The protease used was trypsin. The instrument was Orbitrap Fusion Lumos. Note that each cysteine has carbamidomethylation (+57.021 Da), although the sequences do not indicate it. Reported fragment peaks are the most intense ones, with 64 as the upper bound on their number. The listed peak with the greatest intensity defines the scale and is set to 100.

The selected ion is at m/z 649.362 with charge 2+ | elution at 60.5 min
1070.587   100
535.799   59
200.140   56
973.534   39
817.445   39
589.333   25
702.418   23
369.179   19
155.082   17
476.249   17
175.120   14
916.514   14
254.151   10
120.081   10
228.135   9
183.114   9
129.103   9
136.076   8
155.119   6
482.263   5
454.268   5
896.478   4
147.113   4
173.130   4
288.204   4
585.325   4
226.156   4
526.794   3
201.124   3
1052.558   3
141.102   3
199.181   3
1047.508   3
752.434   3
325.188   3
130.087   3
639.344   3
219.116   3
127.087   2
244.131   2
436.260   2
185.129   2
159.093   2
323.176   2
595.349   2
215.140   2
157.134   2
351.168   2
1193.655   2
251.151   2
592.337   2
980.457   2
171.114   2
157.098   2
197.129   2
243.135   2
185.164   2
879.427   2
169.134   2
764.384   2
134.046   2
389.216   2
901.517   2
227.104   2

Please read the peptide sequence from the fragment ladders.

The 2+ precursor ion, m/z 649.362, has neutral mass 1296.709 Da.

Reading the y ions from the C-terminus, with water plus a proton (19.018) as the start:
y1 175.120: +156.102 = R
y3 389.216: +214.096 = a gap that could be D + V
y4 476.249: +87.033 = S
y5 589.333: +113.084 = L/I
y6 702.418: +113.085 = L/I
y7 817.445: +115.027 = D
y8 916.514: +99.069 = V
y9 973.534: +57.020 = G
y10 1070.587: +97.053 = P
From the last y ion to the intact peptide (MH+): 227.13 = a gap that could be A + R, or L/I + N, or Q + V

Beginning at a proton (1.007), read the b ions from the N-terminus:
b2 228.135: +227.128 = a gap that could be A + R, or L/I + N, or Q + V
b3 325.188: +97.053 = P

Together the steps give [227.128 Da]PGVDLLS[214.096 Da]R, with each open stretch written as its mass. Each L may be isoleucine.

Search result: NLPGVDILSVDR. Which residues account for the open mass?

Gap 227.128 -> NL (227.127)
Gap 214.096 -> VD (214.095)
Calculated mass 1296.704 Da; observed 1296.709 Da.

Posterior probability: 0.99
Ions assigned:
127.087	internal PG-CO
129.103	internal GV-CO
155.082	internal PG
157.098	internal GV
173.130	internal LS-CO
175.120	y(1)
183.114	internal LS-H2O
200.140	a(2)
201.124	internal LS
228.135	b(2)
254.151	internal PGV
325.188	b(3)
369.179	internal PGVD
389.216	y(3)
476.249	y(4)
482.263	internal PGVDI
526.794	y(10)-H2O^2+
535.799	y(10)^2+
589.333	y(5)
592.337	y(11)^2+
595.349	internal PGVDIL
702.418	y(6)
817.445	y(7)
916.514	y(8)
973.534	y(9)
1070.587	y(10)